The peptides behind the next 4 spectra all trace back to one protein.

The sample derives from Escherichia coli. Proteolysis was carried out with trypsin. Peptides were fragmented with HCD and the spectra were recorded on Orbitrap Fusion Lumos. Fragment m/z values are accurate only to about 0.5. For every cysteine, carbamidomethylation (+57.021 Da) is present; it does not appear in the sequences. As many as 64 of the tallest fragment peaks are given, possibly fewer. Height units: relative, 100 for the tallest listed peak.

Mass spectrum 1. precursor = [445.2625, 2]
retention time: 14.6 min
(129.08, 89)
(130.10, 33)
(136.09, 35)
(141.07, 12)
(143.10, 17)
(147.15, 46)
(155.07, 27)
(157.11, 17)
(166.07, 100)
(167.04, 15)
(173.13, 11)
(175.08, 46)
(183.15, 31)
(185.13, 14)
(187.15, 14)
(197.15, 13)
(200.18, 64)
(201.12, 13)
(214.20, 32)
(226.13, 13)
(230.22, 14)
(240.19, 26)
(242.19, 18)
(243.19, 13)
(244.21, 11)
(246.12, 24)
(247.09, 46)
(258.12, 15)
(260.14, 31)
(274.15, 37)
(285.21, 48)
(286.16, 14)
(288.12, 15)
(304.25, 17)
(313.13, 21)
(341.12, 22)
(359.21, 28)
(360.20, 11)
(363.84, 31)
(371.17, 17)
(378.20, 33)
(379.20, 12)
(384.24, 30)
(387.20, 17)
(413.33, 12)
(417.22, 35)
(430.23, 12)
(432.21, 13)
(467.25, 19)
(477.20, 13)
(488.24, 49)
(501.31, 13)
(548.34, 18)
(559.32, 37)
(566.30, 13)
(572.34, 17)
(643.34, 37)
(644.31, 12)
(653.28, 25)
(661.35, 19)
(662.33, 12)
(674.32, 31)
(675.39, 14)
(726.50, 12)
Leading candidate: VM[Oxidation]AAAAVLK (0.99)
Fragment annotation: y1 = 147.15, y2 = 260.14, y3 = 359.21, y4 = 430.23, y5 = 501.31, y6 = 572.34, y7 = 643.34, b2 = 247.09, y1-H2O = 129.08, b4-H2O = 371.17, y7 13C = 644.31

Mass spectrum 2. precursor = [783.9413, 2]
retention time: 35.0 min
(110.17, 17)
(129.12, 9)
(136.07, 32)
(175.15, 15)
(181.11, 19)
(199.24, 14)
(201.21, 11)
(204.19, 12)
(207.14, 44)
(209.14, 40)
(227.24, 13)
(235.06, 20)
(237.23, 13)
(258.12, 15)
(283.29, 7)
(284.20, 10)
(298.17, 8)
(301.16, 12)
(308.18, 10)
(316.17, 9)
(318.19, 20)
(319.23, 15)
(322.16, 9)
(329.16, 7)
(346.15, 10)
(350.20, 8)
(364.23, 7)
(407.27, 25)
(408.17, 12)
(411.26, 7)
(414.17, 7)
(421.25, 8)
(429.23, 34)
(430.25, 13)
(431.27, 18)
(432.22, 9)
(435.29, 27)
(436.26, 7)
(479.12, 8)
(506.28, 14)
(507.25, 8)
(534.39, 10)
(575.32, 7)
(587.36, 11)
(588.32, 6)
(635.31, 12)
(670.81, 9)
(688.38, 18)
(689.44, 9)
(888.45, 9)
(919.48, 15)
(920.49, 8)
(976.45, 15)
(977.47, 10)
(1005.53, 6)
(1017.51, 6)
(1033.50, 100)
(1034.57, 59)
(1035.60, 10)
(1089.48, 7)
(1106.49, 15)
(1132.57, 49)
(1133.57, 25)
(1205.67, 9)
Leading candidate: LIAHVGGPASVTAFAR (0.99)
Fragment annotation: y1 = 175.15, y9 = 919.48, y10 = 976.45, y11 = 1033.50, y12 = 1132.57, y13²⁺ = 635.31, y14²⁺ = 670.81, b2 = 227.24, b3 = 298.17, b4 = 435.29, b5 = 534.39, b2-H2O = 209.14, b8-H2O²⁺ = 364.23, a2 = 199.24, a4 = 407.27, a5 = 506.28, H immonium = 110.17, b4 13C = 436.26, y9 13C = 920.49, y10 13C = 977.47, y11 13C = 1034.57, y12 13C = 1133.57

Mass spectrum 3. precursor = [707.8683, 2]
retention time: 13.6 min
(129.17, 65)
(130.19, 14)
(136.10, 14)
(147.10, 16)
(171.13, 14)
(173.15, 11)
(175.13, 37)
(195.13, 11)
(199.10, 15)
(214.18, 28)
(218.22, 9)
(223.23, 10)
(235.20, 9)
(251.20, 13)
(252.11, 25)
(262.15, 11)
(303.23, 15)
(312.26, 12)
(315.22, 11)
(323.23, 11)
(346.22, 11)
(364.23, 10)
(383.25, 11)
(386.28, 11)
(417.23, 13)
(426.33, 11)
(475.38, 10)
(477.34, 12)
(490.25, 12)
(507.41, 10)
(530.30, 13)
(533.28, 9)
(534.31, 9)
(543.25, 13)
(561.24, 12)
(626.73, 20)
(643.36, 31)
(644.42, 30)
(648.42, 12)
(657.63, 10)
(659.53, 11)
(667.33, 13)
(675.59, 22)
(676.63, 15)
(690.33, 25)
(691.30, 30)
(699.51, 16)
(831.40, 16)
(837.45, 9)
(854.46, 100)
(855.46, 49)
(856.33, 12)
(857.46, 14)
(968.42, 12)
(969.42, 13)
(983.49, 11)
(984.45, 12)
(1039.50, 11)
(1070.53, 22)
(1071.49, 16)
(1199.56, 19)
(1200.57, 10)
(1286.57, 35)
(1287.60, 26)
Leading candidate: KSESEPNLLNQR (0.99)
Fragment annotation: y1 = 175.13, y2 = 303.23, y3 = 417.23, y4 = 530.30, y5 = 643.36, y7 = 854.46, y8 = 983.49, y9 = 1070.53, y10 = 1199.56, y11 = 1286.57, b5 = 561.24, y7-NH3 = 837.45, b2-NH3 = 199.10, b5-H2O = 543.25, a5 = 533.28, a8 = 857.46, y7 13C = 855.46, y9 13C = 1071.49, y10 13C = 1200.57, y11 13C = 1287.60

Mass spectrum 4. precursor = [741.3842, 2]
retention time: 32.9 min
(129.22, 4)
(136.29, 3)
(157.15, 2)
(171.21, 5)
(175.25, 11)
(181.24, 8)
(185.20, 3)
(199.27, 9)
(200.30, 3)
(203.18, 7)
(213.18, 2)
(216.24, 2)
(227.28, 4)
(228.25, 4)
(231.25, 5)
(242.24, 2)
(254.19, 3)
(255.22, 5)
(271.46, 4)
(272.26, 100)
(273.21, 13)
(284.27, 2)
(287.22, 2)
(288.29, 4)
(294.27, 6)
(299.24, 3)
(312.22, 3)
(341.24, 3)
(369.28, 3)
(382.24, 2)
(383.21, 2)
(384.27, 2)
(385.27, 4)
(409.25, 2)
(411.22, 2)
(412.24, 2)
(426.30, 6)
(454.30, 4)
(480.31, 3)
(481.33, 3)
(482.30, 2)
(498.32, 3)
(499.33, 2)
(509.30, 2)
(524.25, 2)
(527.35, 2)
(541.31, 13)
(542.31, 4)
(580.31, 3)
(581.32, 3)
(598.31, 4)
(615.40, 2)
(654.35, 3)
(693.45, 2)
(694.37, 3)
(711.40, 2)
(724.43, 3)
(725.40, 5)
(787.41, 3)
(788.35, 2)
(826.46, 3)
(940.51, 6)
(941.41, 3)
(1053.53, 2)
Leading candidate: TEPTLNTAIPGDPR (0.99)
Fragment annotation: y1 = 175.25, y2 = 272.26, y5 = 541.31, y6 = 654.35, y7 = 725.40, y8 = 826.46, y9 = 940.51, y10 = 1053.53, y10²⁺ = 527.35, b2 = 231.25, y1-H2O = 157.15, y2-H2O = 254.19, y2-NH3 = 255.22, y3-H2O = 369.28, y4-H2O = 426.30, b2-H2O = 213.18, b4-H2O = 411.22, a2 = 203.18

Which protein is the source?
Beta-lactamase (blaCTX-M-15, A0A348AW30).

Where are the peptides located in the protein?
VMAAAAVLK (77-85), KSESEPNLLNQR (86-97), LIAHVGGPASVTAFAR (141-156), TEPTLNTAIPGDPR (168-181).

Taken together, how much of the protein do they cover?
51/291 residues (18%).